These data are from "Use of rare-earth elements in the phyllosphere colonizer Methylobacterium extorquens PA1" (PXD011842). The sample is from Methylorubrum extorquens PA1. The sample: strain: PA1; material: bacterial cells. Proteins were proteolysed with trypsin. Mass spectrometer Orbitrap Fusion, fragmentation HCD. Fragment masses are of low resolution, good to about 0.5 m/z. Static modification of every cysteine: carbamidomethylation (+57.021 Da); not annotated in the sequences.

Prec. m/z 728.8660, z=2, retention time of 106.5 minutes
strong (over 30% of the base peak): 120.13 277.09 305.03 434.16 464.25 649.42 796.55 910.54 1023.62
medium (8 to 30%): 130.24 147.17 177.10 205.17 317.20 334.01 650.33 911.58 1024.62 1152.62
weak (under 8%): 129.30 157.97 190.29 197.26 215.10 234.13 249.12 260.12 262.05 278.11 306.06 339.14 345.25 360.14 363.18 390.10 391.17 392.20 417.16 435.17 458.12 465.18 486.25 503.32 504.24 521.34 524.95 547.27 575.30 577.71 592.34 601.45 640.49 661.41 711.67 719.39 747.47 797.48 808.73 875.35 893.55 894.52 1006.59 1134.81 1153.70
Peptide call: [+43.0058]-GGFELNFGQFGLK
Match confidence: highly likely, 85%
Modifications: carbamylation on the N-terminus
Formula: C68H97N17O19
Precursor mass error: +1.9 ppm
Matched intensity: 78%
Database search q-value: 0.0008
Precursor neutral mass: 1455.717 Da
Residues the ladder does not order: G1-G2
What each peak is:
| m/z | ion |
|---|---|
| 120.13 | immonium F |
| 130.24 | a2 or y1-NH3 |
| 147.17 | y1 |
| 157.97 | b2 |
| 260.12 | y2 |
| 277.09 | a3 |
| 305.03 | b3 |
| 317.20 | y3 |
| 434.16 | b4 |
| 435.17 | b4 iso1 |
| 464.25 | y4 |
| 465.18 | y4 iso1 |
| 547.27 | b5 |
| 575.30 | y5-NH3 |
| 592.34 | y5 |
| 649.42 | y6 |
| 650.33 | y6 iso1 |
| 661.41 | b6 |
| 796.55 | y7 |
| 797.48 | y7 iso1 |
| 893.55 | y8-NH3 |
| 894.52 | y8-NH3 iso1 |
| 910.54 | y8 |
| 911.58 | y8 iso1 |
| 1006.59 | y9-NH3 |
| 1023.62 | y9 |
| 1024.62 | y9 iso1 |
| 1152.62 | y10 |
| 1153.70 | y10 iso1 |